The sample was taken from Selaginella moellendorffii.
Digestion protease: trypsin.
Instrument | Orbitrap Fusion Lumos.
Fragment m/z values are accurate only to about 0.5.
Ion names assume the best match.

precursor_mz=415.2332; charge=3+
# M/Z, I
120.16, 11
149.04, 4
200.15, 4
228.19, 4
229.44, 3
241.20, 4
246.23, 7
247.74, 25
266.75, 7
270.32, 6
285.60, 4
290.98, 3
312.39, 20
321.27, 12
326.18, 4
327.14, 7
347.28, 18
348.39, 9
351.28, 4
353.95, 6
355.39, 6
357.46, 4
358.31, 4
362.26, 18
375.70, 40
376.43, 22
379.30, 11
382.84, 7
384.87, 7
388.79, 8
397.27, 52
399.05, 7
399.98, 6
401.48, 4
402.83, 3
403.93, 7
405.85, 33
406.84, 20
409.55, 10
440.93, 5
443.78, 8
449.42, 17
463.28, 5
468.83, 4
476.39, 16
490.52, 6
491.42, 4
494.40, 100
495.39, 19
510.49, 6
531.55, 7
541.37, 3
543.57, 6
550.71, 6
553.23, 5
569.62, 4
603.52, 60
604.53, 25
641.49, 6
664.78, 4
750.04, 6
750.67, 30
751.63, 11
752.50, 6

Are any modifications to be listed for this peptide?
No reportable modification.

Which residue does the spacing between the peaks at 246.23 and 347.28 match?
Peak-to-peak difference 101.05; matches threonine (T), residue mass 101.05.

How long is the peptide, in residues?
The peptide is 10 residues long.

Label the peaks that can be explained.
y(2)	246.23
y(3)	347.28
y(4)	494.40
y(4)(2+)	247.74
y(5)	641.49
y(5)(2+)	321.27
b(4)	490.52
b(5)	603.52
b(6)	750.67
b(6)(2+)	375.70
b(7)(2+)	449.42
y(4)-H2O	476.39
y(5)-H2O(2+)	312.39
precursor-H2O(3+)	409.55
immonium F	120.16
y(4)+i	495.39
b(5)+i	604.53
b(6)+i	751.63

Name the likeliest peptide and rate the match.
1. KVFDLFFTAR - secure, 99%